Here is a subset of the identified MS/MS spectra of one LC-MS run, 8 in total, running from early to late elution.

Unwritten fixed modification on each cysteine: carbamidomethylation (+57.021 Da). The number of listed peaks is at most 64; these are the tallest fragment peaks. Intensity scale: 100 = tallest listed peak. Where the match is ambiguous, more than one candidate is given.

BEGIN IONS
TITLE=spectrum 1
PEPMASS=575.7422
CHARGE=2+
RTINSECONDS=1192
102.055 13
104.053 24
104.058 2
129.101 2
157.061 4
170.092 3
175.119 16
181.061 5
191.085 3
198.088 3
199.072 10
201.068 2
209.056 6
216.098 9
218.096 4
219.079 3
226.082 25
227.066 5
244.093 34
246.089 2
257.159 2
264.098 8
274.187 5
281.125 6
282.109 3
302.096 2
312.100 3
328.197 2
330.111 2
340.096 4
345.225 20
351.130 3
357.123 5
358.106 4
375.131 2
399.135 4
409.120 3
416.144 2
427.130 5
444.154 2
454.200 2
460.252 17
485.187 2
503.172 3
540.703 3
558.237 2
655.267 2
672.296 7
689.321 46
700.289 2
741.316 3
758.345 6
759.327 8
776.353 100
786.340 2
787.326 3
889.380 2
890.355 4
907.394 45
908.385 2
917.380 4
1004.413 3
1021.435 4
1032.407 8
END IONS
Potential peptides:
- ENMSNDDAVR | confident
Fragment matches: a1 at 102.06, Imm-M at 104.05, y1 at 175.12, internal-MS-CO at 191.09, internal-MS-H2O at 201.07, a2 at 216.10, internal-NM-CO at 218.10, internal-MS at 219.08, b2-H2O at 226.08, b2-NH3 at 227.07, b2 at 244.09, internal-NM at 246.09, y2-NH3 at 257.16, y2 at 274.19, internal-DDA at 302.10, y3-NH3 at 328.20, y3 at 345.23, b3-H2O at 357.12, b3-NH3 at 358.11, b3 at 375.13, internal-NDDA at 416.14, b4-H2O at 444.15, y8 2+ at 454.20, y4 at 460.25, y6-NH3 at 672.30, y6 at 689.32, y7-H2O at 758.35, y7-NH3 at 759.33, y7 at 776.35, y8-H2O at 889.38, y8 at 907.39, y9-NH3 at 1004.41, y9 at 1021.44

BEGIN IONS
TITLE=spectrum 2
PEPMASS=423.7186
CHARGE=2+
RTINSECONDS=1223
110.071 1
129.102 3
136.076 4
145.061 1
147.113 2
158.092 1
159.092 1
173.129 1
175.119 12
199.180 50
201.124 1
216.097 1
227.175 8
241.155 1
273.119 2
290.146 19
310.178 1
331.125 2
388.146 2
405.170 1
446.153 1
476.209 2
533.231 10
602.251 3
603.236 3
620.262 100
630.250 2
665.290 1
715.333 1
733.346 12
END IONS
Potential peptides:
- LISGADDR | confident
Fragment matches: internal-SG at 145.06, y1-NH3 at 158.09, internal-IS-CO at 173.13, y1 at 175.12, a2 at 199.18, internal-IS at 201.12, internal-SGA at 216.10, b2 at 227.18, y2-NH3 at 273.12, y2 at 290.15, internal-SGAD at 331.13, y3-NH3 at 388.15, y3 at 405.17, y4 at 476.21, y5 at 533.23, y6-H2O at 602.25, y6-NH3 at 603.24, y6 at 620.26, y7-H2O at 715.33, y7 at 733.35

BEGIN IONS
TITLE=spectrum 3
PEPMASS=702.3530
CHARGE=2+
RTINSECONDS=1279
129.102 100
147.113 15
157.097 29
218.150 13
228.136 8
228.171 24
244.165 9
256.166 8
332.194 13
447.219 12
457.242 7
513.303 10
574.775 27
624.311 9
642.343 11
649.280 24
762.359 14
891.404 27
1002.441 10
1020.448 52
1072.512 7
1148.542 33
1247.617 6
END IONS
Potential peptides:
- GVVKEEISDDNAK | confident
Fragment matches: a2 at 129.10, y1 at 147.11, b2 at 157.10, y2 at 218.15, a3 at 228.17, b3 at 256.17, y3 at 332.19, y4 at 447.22, b5 at 513.30, y10 2+ at 574.78, y11 2+ at 624.31, b6 at 642.34, y6 at 649.28, y7 at 762.36, y8 at 891.40, y9-H2O at 1002.44, y9 at 1020.45, b10 at 1072.51, y10 at 1148.54, y11 at 1247.62

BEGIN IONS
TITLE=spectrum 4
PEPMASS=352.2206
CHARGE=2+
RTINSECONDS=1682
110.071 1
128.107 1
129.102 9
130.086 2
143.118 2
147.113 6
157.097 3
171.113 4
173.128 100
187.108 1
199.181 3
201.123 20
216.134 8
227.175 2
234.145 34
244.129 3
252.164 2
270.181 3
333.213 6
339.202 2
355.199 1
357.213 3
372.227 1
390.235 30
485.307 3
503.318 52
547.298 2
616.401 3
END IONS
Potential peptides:
- SLLGVSK | confident
Fragment matches: y1-H2O at 129.10, y1-NH3 at 130.09, internal-LG-CO at 143.12, y1 at 147.11, internal-GV at 157.10, internal-LG at 171.11, a2 at 173.13, y4-NH3 2+ at 187.11, internal-LL-CO at 199.18, b2 at 201.12, y2-H2O at 216.13, internal-LL at 227.18, y2 at 234.15, internal-GVS at 244.13, y5 2+ at 252.16, internal-LGV at 270.18, y3 at 333.21, internal-LGVS at 357.21, y4-H2O at 372.23, y4 at 390.24, y5-H2O at 485.31, y5 at 503.32, y6 at 616.40

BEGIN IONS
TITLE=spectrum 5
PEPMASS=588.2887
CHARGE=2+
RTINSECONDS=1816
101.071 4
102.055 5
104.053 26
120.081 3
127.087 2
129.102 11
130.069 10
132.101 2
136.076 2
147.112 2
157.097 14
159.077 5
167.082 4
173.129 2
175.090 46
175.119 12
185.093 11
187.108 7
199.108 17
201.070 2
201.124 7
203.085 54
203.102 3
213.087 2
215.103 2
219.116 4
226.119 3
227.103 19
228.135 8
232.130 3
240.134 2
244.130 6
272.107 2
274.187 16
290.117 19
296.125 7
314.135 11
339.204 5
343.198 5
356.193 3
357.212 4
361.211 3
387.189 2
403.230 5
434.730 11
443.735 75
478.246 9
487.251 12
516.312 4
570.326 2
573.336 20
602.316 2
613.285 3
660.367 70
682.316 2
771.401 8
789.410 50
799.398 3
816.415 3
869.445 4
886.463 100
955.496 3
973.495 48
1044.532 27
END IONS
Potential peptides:
- MASPESGLEVR | confident
Fragment matches: Imm-E at 102.06, Imm-M at 104.05, internal-SP-CO at 157.10, internal-AS at 159.08, internal-SP-H2O at 167.08, a2 at 175.09, y1 at 175.12, internal-SP at 185.09, internal-PE-CO at 199.11, b2 at 203.09, internal-PE at 227.10, b3-H2O at 272.11, y2 at 274.19, b3 at 290.12, internal-SPE-H2O at 296.13, internal-SPE at 314.14, internal-ESGL at 387.19, y3 at 403.23, y8-H2O 2+ at 434.73, y8 2+ at 443.74, y9-H2O 2+ at 478.25, y9 2+ at 487.25, y4 at 516.31, y5 at 573.34, internal-PESGLE at 613.29, y6 at 660.37, y7-H2O at 771.40, y7 at 789.41, y8 at 886.46, y9 at 973.50, y10 at 1044.53

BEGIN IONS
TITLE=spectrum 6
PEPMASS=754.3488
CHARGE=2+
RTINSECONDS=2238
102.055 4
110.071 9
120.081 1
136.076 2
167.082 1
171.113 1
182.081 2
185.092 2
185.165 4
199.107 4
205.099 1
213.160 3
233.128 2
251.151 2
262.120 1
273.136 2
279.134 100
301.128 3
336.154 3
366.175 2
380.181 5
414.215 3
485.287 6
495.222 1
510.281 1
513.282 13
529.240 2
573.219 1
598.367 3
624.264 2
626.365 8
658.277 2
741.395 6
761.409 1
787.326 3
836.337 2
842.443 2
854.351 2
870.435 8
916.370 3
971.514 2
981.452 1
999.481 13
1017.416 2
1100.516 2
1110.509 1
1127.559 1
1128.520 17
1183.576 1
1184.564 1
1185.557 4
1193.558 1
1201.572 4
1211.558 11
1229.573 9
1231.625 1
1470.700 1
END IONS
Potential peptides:
- VIYHLDEEETPY | confident
Fragment matches: Imm-E at 102.06, Imm-H at 110.07, Imm-Y at 136.08, internal-TP-CO at 171.11, y1 at 182.08, a2 at 185.17, internal-TP at 199.11, b2 at 213.16, internal-HL at 251.15, internal-YH-CO at 273.14, y2 at 279.13, internal-YH at 301.13, internal-HLD at 366.18, y3 at 380.18, internal-IYH at 414.22, a4 at 485.29, internal-HLDE at 495.22, b4 at 513.28, internal-YHLD at 529.24, a5 at 598.37, b5 at 626.37, b6 at 741.40, a7 at 842.44, b7 at 870.44, b8 at 999.48, b9-H2O at 1110.51, b9 at 1128.52, a10 at 1201.57, b10-H2O at 1211.56, b10 at 1229.57

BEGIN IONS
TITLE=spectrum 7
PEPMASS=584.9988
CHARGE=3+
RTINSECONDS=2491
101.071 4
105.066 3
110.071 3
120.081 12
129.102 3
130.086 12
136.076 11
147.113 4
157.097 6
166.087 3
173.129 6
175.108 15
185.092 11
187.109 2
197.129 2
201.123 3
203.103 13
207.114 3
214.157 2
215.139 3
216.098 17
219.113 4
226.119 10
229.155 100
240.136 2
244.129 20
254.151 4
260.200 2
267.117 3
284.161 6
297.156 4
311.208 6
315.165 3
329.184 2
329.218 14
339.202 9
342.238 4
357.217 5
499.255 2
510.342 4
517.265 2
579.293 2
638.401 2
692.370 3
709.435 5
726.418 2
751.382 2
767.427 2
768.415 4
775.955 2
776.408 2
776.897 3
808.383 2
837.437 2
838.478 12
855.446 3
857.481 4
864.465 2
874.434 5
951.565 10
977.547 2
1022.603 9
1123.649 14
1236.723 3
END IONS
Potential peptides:
- TTVSQITAIEAQHLLK | confident
Fragment matches: Imm-Q at 101.07, Imm-H at 110.07, y1-H2O at 129.10, y1-NH3 at 130.09, y1 at 147.11, a2 at 175.11, b2-H2O at 185.09, b2 at 203.10, y2 at 260.20, b3-H2O at 284.16, internal-VSQ-H2O at 297.16, internal-VSQ at 315.17, internal-SQI at 329.18, b5-H2O at 499.26, y4 at 510.34, b5 at 517.27, y5 at 638.40, y6 at 709.44, y13 2+ at 726.42, y14-NH3 2+ at 767.43, y14 2+ at 775.96, y7 at 838.48, y8 at 951.57, y9 at 1022.60, y10 at 1123.65, y11 at 1236.72

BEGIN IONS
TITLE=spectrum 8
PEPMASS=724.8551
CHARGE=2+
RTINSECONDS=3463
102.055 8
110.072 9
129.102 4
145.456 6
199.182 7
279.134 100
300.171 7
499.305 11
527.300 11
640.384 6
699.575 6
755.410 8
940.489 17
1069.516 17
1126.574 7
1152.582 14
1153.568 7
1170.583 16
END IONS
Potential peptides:
- IIYHLDGQETPY | confident
Fragment matches: Imm-E at 102.06, Imm-H at 110.07, a2 at 199.18, y2 at 279.13, a4 at 499.31, b4 at 527.30, b5 at 640.38, b6 at 755.41, b8 at 940.49, b10-H2O at 1152.58, b10-NH3 at 1153.57, b10 at 1170.58

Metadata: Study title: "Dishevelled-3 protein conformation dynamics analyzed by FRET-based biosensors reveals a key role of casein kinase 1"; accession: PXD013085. Organism: Homo sapiens. Recorded for this sample: strain: HEK293; material: immunoprecipitated FLAG-DVL3 gel band from cells; genotype: FLAG-DVL3 overexpression; extract: in-gel trypsin/chymotrypsin digest, unenriched; method: nanoLC-MS/MS DDA HCD, 65 min gradient. Digestion of the proteins employed trypsin. MS/MS fragmentation: HCD.